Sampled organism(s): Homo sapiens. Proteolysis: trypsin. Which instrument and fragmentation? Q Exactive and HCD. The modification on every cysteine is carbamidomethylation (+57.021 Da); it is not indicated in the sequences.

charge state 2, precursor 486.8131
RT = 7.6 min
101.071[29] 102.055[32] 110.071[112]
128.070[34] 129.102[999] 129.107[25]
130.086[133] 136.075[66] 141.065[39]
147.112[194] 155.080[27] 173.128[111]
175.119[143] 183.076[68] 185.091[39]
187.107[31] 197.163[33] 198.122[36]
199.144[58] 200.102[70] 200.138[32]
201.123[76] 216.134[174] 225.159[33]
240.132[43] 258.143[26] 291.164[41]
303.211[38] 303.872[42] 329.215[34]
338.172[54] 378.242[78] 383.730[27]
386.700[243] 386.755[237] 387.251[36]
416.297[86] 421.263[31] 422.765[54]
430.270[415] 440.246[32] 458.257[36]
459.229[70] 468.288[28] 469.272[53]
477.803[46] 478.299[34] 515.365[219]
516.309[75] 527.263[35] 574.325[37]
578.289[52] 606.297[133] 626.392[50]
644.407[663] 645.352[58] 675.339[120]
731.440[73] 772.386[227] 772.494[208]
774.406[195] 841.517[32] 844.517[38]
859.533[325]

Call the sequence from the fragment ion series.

The precursor at m/z 486.8131 with charge 2+ has a neutral mass of 971.612 Da.

y ions: C-terminus first, starting mass water plus a proton (19.018):
y1 147.112: +128.094 = K
y2 303.211: +156.099 = R
y3 416.297: +113.086 = L/I
y4 515.365: +99.068 = V
y5 644.407: +129.042 = E
y6 772.494: +128.087 = K
y7 859.533: +87.039 = S
Mass difference, last y ion to MH+: 113.09 = L/I

Take a proton (1.007) as the start and read the b series from the N-terminus:
b2 201.123: +200.116 = maybe L/I + S, or T + V; order not shown
b3 329.215: +128.092 = K
b4 458.257: +129.042 = E

ISKEVIRK matches; calculated mass 971.613 Da. The steps do not tell L from I, so the letters chosen there are not shown by the ladders.

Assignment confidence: 99%
Fragment matches:
102.055 → immonium E
129.102 → y1-18
130.086 → y1-17
147.112 → y1
173.128 → a2
198.122 → internal-SK-18
201.123 → b2
216.134 → internal-SK
240.132 → internal-KE-18
258.143 → internal-KE
303.211 → y2
329.215 → b3
378.242 → y6-17^2
386.755 → y6^2
416.297 → y3
421.263 → y7-18^2
430.270 → y7^2
440.246 → b4-18
458.257 → b4
477.803 → prec-18^2
478.299 → prec-17^2
515.365 → y4
626.392 → y5-18
644.407 → y5
772.494 → y6
841.517 → y7-18
859.533 → y7